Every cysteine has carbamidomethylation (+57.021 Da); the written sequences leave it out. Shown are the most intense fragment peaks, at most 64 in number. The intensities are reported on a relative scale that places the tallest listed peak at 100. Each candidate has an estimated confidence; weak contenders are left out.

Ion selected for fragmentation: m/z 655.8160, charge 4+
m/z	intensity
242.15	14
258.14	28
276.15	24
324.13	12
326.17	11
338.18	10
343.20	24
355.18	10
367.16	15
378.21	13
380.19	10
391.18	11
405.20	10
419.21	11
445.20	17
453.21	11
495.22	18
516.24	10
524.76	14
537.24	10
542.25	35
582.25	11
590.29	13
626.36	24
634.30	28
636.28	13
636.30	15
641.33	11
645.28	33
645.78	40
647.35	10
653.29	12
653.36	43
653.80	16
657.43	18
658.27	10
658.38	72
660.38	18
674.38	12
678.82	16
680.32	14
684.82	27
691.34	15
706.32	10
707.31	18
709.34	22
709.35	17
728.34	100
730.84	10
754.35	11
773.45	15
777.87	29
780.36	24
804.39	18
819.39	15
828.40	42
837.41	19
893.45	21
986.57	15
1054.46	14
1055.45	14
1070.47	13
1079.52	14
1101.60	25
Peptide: QLTPPGDQQTVSTSTGEITHHEEK, 99%
Modified residues: none; Chemical formula: C109H174N32O43; Mass error: -2.4 ppm; Intensity explained: 42%; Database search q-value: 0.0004; Cleavage: one end was not made by the enzyme; Order taken from the database: Q1-L2, P4-D7, S14-T15, G16-E17, T19-H20, E23-K24
Peaks accounted for:
ion	m/z
y2	276.15
y3	405.20
y4	542.25
y6	780.36
y7	893.45
y9	1079.52
y11++	634.30
y12++	684.82
y13++	728.34
y14++	777.87
y15++	828.40
b2	242.15
b3	343.20
b7	709.35
b8	837.41
y2-H2O	258.14
b3-NH3	326.17
b7-H2O	691.34
b8-H2O	819.39
internal PPGD	367.16
internal PPGDQ	495.22

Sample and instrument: Organism of origin: Arabidopsis thaliana. Experimental condition: extract: IgG bead affinity purification, in-gel tryptic digest. Digestion protease: trypsin. Mass spectrometer: maXis.